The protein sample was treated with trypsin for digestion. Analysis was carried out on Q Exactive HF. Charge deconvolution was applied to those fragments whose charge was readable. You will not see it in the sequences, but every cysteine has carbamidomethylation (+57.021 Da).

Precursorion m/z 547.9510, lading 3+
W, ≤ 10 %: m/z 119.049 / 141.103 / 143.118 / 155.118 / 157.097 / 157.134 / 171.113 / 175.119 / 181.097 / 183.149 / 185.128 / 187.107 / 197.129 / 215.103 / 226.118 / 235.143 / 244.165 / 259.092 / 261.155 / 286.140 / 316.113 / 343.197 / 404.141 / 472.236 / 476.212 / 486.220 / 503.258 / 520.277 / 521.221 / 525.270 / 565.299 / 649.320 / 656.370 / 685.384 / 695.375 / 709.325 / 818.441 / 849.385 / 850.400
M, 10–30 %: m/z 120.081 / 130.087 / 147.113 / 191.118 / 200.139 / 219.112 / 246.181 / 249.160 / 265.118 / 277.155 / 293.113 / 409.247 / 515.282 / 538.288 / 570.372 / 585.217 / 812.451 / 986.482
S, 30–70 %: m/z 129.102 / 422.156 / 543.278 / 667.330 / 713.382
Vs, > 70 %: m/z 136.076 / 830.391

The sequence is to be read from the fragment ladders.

The precursor ion (m/z 547.9510, charge 3+) has a neutral mass of 1640.831 Da.

y series read C-terminus first; origin at water plus a proton (19.018):
y1 147.113: +128.095 = K
y2 246.181: +99.068 = V
y3 409.247: +163.066 = Y
y4 538.288: +129.041 = E
y5 667.330: +129.042 = E
y6 830.391: +163.061 = Y
y? 986.482: +156.091 = possibly R, or G + V (order not shown)
MH+ exceeds the last y ion by 655.36, corresponding to residues not identified by this step

Here is the b series, read from the N-terminus and starting from a proton (1.007):
b? 343.197: +342.190 = possibly R + W (order not shown)
b? 472.236: +129.039 = E
b? 543.278: +71.042 = A
b? 713.382: +170.104 = possibly A + V, or G + L/I (order not shown)
b? 812.451: +99.069 = V

b 543.278 plus y 986.482 differs from the neutral mass plus two protons by 113.09 = L/I
b 713.382 plus y 986.482 differs from the neutral mass plus two protons by 57.02 = G

The steps fix [gap 342.190]EALGVYEEYVK, where a mass stands for residues that they leave open. L = Leu or Ile.

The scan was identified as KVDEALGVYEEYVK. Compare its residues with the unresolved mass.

KVD accounts for the 342.190 gap (calc. 342.190).
Total: 1640.830 Da calculated, 1640.831 Da from the precursor.

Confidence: 0.99
What each peak is: 136.076: immonium Y, 830.391: y6, 713.382: b7, 129.102: y1-18, 543.278: b5, 667.330: y5, 422.156: internal YEE, 293.113: internal YE, 538.288: y4, 147.113: y1, 265.118: internal YE-28, 812.451: b8, 246.181: y2, 986.482: y8, 409.247: y3, 130.087: y1-17, 515.282: a5, 585.217: internal YEEY, 316.113: internal DEA, 685.384: a7, 695.375: b7-18, 157.134: internal AL-28, 259.092: internal EE, 525.270: b5-18, 343.197: b3, 649.320: y5-18, 521.221: internal VYEE, 520.277: y4-18, 472.236: b4, 157.097: internal GV, 215.103: internal VD, 171.113: internal LG, 187.107: internal VD-28, 143.118: internal LG-28, 185.128: internal AL